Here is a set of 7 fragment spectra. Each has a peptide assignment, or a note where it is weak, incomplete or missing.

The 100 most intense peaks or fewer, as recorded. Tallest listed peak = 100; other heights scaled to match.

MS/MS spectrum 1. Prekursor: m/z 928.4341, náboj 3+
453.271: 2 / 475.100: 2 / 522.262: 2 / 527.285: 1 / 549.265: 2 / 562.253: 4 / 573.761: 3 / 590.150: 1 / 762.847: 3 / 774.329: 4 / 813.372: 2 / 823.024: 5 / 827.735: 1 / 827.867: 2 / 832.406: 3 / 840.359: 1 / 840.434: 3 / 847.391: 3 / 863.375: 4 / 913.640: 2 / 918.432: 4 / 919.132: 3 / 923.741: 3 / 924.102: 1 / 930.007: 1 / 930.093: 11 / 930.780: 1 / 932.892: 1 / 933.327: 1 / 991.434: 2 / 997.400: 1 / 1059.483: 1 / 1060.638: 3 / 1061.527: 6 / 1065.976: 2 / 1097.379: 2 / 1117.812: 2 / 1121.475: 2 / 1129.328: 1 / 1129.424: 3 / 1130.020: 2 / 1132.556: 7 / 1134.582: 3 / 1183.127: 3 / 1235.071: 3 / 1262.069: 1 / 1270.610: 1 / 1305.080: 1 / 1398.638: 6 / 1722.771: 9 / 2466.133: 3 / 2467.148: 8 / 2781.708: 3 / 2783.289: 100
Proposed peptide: ASSAPLQGEQEPPAHEAPDTQVTSASR with a sodium ion in place of a proton (+21.982 Da); the site is not settled
Confidence: 40%
Fragment annotation:
2783.289,precursor
1722.771,b17
2467.148,y23
1132.556,y11
1398.638,y13
1061.527,y10
863.375,b9
832.406,y16^2+
522.262,y10-H2O^2+
991.434,b10
1305.080,b26^2+
527.285,b6

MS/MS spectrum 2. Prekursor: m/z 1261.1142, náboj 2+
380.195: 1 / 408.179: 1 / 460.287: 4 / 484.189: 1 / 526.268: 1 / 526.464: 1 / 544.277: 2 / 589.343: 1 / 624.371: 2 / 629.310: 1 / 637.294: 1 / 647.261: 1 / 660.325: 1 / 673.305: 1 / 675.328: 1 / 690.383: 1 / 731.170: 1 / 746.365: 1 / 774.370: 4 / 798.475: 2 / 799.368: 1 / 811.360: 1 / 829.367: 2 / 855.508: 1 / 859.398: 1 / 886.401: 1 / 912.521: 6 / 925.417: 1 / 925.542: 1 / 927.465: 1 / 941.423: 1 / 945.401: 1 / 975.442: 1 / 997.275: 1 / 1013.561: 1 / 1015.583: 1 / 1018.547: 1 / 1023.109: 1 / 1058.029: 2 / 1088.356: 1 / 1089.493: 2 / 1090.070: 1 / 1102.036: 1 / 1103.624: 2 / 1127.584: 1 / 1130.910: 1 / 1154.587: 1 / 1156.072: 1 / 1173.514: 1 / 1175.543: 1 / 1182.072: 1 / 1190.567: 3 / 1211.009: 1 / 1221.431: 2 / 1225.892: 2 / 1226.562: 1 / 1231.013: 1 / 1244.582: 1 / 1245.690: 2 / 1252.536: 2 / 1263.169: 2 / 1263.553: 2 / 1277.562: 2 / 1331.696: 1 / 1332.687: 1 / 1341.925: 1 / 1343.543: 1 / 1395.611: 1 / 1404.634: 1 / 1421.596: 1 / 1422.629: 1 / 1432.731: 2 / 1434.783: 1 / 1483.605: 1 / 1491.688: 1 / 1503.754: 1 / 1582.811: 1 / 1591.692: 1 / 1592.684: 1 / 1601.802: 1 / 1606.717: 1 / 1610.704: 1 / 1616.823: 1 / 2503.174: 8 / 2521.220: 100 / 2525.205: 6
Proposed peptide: SQAGVTETEWTSGSSTGGPLQALTR
Confidence: 90%
Chemical formula: C105H169N31O41 | Mass error: +1.8 ppm | Organism: Mus musculus | Specificity: one end was not made by the enzyme
Fragment annotation:
2521.220,precursor
912.521,y9
774.370,b8
460.287,y4
798.475,y7
1089.493,b10
1277.562,b12
1432.731,y15
544.277,b6
1173.514,b11-NH3
855.508,y8
673.305,b7
1421.596,b14
1591.692,b16-H2O
526.268,b6-H2O
1013.561,y10
1331.696,y14
746.365,a8
1601.802,y16-NH3
1592.684,b16-H2O isotope

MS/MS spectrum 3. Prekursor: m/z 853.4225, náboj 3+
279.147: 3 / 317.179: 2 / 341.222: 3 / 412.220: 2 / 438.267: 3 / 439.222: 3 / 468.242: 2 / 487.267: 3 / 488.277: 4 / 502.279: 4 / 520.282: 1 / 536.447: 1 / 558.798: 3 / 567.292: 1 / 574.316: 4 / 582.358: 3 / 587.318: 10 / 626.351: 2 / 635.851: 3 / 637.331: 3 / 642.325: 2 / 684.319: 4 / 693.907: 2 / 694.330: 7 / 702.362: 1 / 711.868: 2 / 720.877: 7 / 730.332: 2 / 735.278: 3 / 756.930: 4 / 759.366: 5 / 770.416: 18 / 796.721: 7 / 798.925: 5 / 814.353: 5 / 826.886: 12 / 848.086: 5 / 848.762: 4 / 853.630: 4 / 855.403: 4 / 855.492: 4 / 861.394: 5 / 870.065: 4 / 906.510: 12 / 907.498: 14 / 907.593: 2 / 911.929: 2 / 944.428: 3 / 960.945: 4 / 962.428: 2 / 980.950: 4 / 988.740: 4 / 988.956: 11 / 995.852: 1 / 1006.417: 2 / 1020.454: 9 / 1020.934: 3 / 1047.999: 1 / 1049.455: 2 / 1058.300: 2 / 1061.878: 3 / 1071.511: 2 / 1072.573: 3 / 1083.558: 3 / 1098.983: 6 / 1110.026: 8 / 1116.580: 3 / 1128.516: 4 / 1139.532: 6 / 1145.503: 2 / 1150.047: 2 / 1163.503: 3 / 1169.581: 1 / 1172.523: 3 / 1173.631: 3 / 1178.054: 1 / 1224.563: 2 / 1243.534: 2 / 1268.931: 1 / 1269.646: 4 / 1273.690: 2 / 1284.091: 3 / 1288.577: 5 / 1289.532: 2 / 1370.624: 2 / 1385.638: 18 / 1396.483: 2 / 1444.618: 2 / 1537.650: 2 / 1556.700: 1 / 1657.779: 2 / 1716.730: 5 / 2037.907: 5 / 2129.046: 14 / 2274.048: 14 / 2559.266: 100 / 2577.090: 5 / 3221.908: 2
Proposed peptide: GLLGP[Oxidation]KGPP[Oxidation]GPP[Oxidation]GPP[Oxidation]GVTGMDGQP[Oxidation]GP[Oxidation]K
Confidence: 55%
Alternatives: GLLGP[Oxidation]KGPP[Oxidation]GPP[Oxidation]GPP[Oxidation]GVGTMDGQP[Oxidation]GP[Oxidation]K [10%]
Fragment annotation, taking the likeliest candidate:
1385.638,y14
770.416,b17^2+
2129.046,b23
906.510,b10
826.886,y17^2+
988.956,y21^2+
587.318,b13^2+
720.877,b16^2+
796.721,y25^3+
1288.577,y13
861.394,y8
502.279,b11^2+
855.403,y18^2+
684.319,y14-H2O^2+
558.798,b12^2+
1173.631,b13
341.222,b4
635.851,b14^2+
582.358,b6
412.220,y4-H2O
911.929,y19^2+
1150.047,b25^2+
730.332,y7
711.868,b16-H2O^2+
317.179,y3

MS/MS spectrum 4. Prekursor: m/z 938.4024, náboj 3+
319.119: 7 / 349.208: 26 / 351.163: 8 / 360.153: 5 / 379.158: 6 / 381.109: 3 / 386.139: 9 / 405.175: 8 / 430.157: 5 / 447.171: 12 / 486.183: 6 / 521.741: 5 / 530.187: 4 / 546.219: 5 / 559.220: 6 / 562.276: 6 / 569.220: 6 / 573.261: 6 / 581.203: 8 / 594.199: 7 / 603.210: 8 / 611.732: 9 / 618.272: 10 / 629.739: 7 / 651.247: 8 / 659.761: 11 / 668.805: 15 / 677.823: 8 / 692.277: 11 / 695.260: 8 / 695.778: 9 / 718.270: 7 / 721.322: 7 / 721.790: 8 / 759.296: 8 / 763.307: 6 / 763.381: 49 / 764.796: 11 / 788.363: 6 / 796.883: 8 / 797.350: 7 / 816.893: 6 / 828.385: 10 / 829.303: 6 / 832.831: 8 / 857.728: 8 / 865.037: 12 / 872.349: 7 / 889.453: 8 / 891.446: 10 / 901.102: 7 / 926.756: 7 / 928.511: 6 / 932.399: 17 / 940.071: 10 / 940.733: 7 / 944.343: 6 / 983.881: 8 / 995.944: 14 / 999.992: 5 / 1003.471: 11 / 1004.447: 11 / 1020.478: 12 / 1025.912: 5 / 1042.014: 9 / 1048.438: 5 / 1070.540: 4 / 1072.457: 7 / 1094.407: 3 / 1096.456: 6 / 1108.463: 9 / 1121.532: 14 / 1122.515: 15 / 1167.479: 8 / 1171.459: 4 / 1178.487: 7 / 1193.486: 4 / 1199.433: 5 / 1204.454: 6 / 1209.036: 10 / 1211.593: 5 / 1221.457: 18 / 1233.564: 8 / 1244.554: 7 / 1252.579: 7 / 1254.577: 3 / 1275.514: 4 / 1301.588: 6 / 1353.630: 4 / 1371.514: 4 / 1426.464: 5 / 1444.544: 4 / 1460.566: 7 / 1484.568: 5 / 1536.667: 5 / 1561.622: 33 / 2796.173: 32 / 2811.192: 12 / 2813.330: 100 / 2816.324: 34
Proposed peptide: TTDEGTSNN[Deamidated]GENPAATMTEQGEDITTK
Confidence: 70%
Alternatives: TTDEGTSNNGEN[Deamidated]PAATMTEQGEDITTK [15%]
Organism: Mus musculus
Fragment annotation, taking the likeliest candidate:
763.381,y7
1561.622,b16
349.208,y3
1221.457,b12
932.399,precursor-H2O^3+
668.805,y12-NH3^2+
995.944,y19-NH3^2+
1121.532,y10
1020.478,y9
447.171,b4
1003.471,y9-NH3
692.277,b7
1004.447,y19^2+
891.446,y8
618.272,y11-NH3^2+
796.883,y15^2+
1252.579,y11
1460.566,b15
788.363,y15-NH3^2+
486.183,b5-H2O
1096.456,y21-NH3^2+
360.153,internal GTSN
430.157,internal QGED
1371.514,b14-H2O
1353.630,y12

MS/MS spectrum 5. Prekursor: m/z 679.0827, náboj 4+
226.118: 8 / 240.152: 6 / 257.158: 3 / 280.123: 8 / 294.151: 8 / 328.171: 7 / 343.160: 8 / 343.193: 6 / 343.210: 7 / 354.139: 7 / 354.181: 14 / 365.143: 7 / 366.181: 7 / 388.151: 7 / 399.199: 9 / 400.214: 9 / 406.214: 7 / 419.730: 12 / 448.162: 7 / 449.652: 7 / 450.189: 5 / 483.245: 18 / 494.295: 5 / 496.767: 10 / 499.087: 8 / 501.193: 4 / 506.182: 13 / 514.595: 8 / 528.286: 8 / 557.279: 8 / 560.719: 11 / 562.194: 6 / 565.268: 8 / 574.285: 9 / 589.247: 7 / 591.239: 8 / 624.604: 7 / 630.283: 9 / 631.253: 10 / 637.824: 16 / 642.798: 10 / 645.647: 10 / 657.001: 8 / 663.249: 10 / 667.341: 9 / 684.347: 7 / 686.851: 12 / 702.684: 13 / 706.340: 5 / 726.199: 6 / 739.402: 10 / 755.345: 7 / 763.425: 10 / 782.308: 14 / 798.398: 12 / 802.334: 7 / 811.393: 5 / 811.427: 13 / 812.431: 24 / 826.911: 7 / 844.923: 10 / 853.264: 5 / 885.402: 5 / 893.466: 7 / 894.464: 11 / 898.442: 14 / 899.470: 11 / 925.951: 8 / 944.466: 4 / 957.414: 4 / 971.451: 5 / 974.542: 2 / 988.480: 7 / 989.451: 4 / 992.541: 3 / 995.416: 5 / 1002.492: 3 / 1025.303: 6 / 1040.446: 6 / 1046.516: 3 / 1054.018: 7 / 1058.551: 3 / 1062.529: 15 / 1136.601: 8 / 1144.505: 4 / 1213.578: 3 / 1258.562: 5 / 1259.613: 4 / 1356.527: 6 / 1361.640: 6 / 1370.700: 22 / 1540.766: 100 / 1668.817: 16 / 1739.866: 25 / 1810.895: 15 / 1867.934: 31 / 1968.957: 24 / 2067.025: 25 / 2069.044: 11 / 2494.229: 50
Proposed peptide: GYP[Oxidation]GSIGPTGAAGAP[Oxidation]GPHGSVGPAGKHGNR
Confidence: 30%
Fragment annotation:
1540.766,y16
1867.934,y21
1739.866,y19
1968.957,y22
1370.700,y14
483.245,y4
1668.817,y18
1062.529,y11-NH3
1810.895,y20
496.767,y10^2+
739.402,y7
630.283,b7-H2O
657.001,y22^3+
1136.601,y12
226.118,internal GPA
925.951,y21-NH3^2+
893.466,y9
328.171,y3-H2O
885.402,b10-H2O
257.158,internal AGK
992.541,y10

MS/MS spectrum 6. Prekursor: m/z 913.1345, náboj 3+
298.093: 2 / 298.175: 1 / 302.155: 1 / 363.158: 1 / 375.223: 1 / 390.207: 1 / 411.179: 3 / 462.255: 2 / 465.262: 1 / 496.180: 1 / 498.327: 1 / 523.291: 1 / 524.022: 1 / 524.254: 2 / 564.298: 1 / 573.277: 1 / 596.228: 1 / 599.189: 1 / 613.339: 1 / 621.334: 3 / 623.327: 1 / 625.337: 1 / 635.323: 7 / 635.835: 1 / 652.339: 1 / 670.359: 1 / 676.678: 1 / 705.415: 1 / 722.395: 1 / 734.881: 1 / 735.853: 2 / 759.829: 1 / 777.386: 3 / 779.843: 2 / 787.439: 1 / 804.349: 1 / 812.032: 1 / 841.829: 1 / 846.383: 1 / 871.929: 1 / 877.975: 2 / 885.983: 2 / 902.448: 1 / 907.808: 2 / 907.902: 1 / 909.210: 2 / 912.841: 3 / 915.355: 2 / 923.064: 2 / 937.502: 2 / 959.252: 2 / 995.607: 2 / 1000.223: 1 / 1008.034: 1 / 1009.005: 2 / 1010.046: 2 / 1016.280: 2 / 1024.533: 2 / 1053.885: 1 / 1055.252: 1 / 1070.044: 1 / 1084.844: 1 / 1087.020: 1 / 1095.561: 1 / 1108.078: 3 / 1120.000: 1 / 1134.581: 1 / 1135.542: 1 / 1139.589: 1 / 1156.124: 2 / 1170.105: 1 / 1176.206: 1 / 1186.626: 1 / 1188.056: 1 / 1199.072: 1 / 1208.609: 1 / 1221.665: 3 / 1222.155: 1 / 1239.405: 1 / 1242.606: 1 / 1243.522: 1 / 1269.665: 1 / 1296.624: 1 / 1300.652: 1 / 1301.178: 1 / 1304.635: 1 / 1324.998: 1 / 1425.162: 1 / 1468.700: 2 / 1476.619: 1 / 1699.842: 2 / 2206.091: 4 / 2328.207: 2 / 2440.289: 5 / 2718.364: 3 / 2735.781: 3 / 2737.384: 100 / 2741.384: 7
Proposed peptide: HC[Carbamidomethyl]LLVTLASHHPADFTPAVHASLDK
Confidence: 90%
Chemical formula: C122H189N35O35S | Mass error: +0.4 ppm | Specificity: one end was not made by the enzyme
Fragment annotation:
2737.384,precursor
635.323,b11^2+
2440.289,y23
411.179,b3
1699.842,b15
937.502,y9
298.093,b2
462.255,y4
524.254,b4
670.359,y6
623.327,b5
734.881,y14^2+
871.929,y16^2+
375.223,y3
1269.665,b11
652.339,y6-H2O
1300.652,y12

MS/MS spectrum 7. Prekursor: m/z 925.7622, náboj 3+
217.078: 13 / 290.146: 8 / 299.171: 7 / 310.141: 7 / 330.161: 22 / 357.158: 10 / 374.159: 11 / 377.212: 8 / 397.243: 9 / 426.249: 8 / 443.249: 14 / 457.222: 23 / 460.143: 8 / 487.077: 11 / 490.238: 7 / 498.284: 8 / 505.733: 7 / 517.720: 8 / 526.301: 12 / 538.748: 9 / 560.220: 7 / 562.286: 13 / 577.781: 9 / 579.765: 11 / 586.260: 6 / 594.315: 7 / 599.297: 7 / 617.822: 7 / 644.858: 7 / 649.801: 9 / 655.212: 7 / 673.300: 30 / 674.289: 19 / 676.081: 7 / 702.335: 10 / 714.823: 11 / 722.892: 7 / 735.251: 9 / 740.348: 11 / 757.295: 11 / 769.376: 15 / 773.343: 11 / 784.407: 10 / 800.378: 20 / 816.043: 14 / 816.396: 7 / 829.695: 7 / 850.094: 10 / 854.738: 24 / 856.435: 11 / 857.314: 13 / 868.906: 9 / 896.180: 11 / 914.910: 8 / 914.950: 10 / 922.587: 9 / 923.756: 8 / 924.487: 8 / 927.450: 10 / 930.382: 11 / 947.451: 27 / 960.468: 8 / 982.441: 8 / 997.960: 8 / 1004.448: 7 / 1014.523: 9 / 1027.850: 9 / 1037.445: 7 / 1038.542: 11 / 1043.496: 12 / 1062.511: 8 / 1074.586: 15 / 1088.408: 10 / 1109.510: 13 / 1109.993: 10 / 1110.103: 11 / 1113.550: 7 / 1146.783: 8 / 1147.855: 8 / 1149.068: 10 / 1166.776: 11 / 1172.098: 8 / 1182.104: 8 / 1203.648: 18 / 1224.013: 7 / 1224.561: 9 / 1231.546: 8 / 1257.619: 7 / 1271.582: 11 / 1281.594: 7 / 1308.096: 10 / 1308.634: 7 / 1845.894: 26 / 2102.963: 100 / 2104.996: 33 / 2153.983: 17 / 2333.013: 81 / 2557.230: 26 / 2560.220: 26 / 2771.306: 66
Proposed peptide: SELLDDPC[Carbamidomethyl]GPAGSLTSVEFC[Carbamidomethyl]GGTHLR
Confidence: 90%
Chemical formula: C116H183N33O42S2 | Mass error: +0.3 ppm | Organism: Mus musculus | Specificity: one end was not made by the enzyme
Fragment annotation:
2102.963,y20
2333.013,y22
673.300,b6
947.451,y8
1845.894,y18
330.161,b3
800.378,y7
443.249,b4
816.043,y23^3+
1109.510,y21^2+
217.078,b2
526.301,y4
930.382,b8
579.765,y10-NH3^2+
1271.582,y24-NH3^2+
538.748,y9^2+

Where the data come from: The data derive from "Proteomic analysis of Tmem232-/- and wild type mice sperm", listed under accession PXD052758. Organism of origin: Mus musculus. The digesting enzyme was trypsin. Instrument of acquisition: timsTOF Pro. These are deconvoluted peaks, so an ion of higher charge, the precursor included, can appear at its 1+ m/z.